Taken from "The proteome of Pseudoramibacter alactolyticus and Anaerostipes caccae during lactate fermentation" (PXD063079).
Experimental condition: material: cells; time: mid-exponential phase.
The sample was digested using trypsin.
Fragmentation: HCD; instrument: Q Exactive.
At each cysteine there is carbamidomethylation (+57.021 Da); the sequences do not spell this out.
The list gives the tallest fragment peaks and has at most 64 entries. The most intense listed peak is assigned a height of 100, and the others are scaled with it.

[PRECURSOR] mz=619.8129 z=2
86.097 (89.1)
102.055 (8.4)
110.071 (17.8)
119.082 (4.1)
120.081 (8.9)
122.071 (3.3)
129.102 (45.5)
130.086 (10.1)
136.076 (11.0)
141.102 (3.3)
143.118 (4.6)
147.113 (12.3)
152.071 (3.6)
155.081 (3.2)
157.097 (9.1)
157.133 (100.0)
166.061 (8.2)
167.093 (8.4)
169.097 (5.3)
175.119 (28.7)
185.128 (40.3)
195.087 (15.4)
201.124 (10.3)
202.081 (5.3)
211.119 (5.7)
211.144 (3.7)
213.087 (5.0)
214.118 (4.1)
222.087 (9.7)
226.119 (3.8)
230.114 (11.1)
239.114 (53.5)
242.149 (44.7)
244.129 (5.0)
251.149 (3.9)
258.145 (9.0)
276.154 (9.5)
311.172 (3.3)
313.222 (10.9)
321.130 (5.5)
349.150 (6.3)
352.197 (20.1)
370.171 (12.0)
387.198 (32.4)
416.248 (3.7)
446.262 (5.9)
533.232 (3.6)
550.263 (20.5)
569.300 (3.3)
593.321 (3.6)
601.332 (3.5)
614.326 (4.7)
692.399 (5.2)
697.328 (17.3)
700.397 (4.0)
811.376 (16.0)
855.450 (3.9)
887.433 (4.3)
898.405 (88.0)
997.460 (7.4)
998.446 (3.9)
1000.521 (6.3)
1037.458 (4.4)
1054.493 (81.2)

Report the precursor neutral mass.
Using (m/z − 1.00728) × 2, the mass is 1237.611 Da.

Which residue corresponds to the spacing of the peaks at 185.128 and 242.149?
A difference of 57.021 is observed; it matches glycine (G), residue mass 57.021.

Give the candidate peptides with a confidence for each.
AIGVSNFYPDR, 99%

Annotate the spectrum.
Imm-L/I 86.097
Imm-F 120.081
int. GV-28 129.102
Imm-Y 136.076
int. GV 157.097
a_2 157.133
y_1 175.119
b_2 185.128
int. SN 202.081
int. PD 213.087
int. GVS-18 226.119
b_3 242.149
int. GVS 244.129
int. SNF 349.150
y_3-17 370.171
y_3 387.198
y_4-17 533.232
y_4 550.263
y_5 697.328
y_6 811.376
y_7 898.405
y_9-17 1037.458
y_9 1054.493

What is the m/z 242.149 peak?
The peak at m/z 242.149 is b_3: the first 3 residues (AIG), charge 1+.

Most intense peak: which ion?
The peak at m/z 157.133 is a_2: the first 2 residues (AI), charge 1+, minus CO.